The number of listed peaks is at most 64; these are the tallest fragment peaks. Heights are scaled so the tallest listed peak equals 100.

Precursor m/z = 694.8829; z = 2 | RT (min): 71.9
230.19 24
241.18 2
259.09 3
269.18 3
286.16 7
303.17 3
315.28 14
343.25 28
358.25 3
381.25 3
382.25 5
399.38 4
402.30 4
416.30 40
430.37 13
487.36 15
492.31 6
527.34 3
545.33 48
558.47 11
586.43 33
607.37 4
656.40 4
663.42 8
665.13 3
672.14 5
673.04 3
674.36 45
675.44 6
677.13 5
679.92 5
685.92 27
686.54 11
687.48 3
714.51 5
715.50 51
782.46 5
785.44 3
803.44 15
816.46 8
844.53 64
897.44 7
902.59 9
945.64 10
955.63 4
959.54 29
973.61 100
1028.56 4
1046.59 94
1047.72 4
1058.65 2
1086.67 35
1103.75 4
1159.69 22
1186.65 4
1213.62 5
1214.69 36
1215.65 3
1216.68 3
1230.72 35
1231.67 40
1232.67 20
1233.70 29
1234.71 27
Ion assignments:
286.16	y2-17
303.17	y2
315.28	a1
343.25	b1
399.38	y3-17
416.30	y3
430.37	b2
487.36	b3
527.34	y4-18
545.33	y4
558.47	a4
586.43	b4
656.40	y5-18
674.36	y5
675.44	y5 13C
685.92	parent-18(2+)
715.50	b5
785.44	y6-18
803.44	y6
816.46	a6
844.53	b6
902.59	y7
945.64	a7
955.63	b7-18
959.54	y8
973.61	b7
1028.56	y9-18
1046.59	y9
1047.72	y9 13C
1058.65	a8
1086.67	b8
1214.69	b9
1215.65	b9 13C
Candidate: (tmt)-LSGVEEELQR, 99%
Chemical formula: C56[13C]4H102N15[15N]O21
Calculated mass: 1387.7510 Da
Cleavages seen: 9 of 9
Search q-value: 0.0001
Protein match: Spindle assembly abnormal protein 6 homolog (SASS6, Q6UVJ0)
Location: 282-291
Order taken from the database: none

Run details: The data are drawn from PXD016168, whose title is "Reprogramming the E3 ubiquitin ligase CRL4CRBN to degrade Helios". The sample was sourced from Homo sapiens. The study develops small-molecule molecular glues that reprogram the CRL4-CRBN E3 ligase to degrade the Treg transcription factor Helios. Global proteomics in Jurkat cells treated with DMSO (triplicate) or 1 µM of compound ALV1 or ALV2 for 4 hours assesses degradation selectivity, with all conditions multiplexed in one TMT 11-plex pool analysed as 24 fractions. Sample conditions: run type: fraction series; strain: Jurkat; material: cells; health: T-cell acute lymphoblastic leukemia cell line; time: 4 hours; tmt channels: vehicle (DMSO) x3, ALV1 1 µM, ALV2 1 µM; fraction: 10. Protease: trypsin. Instrument used: Orbitrap Fusion Lumos. Fragmentation used: CID. Fragment tolerance: 0.5 m/z.